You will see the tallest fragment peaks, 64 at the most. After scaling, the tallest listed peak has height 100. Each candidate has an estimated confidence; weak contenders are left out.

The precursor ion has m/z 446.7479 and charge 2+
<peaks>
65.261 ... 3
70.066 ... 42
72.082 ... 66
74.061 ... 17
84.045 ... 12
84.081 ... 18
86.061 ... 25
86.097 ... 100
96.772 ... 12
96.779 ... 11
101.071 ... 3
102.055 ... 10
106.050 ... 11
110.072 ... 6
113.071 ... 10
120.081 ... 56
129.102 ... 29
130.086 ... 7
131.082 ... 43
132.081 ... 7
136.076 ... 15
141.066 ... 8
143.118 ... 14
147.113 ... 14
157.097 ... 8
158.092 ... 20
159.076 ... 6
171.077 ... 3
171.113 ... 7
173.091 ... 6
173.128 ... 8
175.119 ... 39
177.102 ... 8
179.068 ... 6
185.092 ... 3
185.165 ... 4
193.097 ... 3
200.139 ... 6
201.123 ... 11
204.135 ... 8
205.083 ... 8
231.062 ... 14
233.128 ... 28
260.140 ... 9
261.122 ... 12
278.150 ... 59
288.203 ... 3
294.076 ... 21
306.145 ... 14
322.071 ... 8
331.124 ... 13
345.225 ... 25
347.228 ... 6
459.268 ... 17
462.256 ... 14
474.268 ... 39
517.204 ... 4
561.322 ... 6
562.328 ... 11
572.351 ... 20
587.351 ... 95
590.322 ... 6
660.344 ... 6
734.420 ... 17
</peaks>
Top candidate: [Carbamidomethyl]-TFLEVAR - favoured
Fragment ions: 175.119 y_1 | 345.225 y_3 | 474.268 y_4 | 587.351 y_5 | 734.420 y_6 | 159.076 b_1 | 306.145 b_2 | 158.092 y_1-17 | 131.082 a_1 | 278.150 a_2 | 143.118 VA-28 internal | 171.113 VA internal | 72.082 imm(V) | 74.061 imm(T) | 84.045 imm(E-18) | 86.097 imm(L/I) | 102.055 imm(E) | 120.081 imm(F)

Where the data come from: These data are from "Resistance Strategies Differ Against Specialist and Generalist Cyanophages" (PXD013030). Conditions of this sample: organism: Synechococcus; treatment: cyanophage infection. Cleaved with trypsin. These are HCD spectra acquired on Q Exactive.